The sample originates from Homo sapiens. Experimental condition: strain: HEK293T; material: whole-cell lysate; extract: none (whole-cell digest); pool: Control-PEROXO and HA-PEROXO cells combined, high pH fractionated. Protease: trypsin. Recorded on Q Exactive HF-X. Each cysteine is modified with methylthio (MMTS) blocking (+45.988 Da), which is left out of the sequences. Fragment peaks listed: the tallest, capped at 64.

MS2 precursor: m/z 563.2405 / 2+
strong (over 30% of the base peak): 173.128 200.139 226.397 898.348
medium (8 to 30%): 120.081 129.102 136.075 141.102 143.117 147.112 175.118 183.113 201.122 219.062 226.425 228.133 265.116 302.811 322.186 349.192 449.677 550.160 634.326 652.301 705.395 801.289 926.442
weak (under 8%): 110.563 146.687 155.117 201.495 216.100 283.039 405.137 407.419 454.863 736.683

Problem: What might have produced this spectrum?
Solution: NIPCTSDMAK
Match probability: 99%
Lower-ranked matches: n/a

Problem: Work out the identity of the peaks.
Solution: a2 at 200.139; y8 at 898.348; y1-H2O at 129.102; y8++ at 449.677; y7 at 801.289; y2-NH3 at 201.122; y6 at 652.301; y3 at 349.192; b2 at 228.133; internal-PCTSD at 550.160; y1 at 147.112